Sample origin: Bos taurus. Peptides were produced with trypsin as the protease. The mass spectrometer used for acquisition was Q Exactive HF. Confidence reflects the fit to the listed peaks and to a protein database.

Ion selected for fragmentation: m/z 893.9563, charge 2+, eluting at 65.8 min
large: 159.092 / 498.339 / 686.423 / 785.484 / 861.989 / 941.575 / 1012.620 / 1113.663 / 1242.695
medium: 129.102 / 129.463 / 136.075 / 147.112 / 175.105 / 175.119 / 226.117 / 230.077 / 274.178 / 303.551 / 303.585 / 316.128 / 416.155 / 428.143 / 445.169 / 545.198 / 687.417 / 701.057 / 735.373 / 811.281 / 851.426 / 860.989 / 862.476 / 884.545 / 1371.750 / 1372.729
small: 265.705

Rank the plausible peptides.
NDWEETAGVVSTPLIR
Estimated probability: 99%

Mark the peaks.
175.119	y1 +R
498.339	y4 +PLI
686.423	y6 +ST
785.484	y7 +V
884.545	y8 +V
941.575	y9 +G
1012.620	y10 +A
1113.663	y11 +T
1242.695	y12 +E
1371.750	y13 +E
230.077	b2 +ND
416.155	b3 +W
545.198	b4 +E
316.128	int(WE)
445.169	int(WEE)
159.092	Imm-W

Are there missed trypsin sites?
None present.

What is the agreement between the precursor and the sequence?
That is an error of +4.7 ppm, since the calculated m/z is 893.9521.

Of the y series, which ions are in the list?
y1, y4, y6, y7, y8, y9, y10, y11, y12 and y13.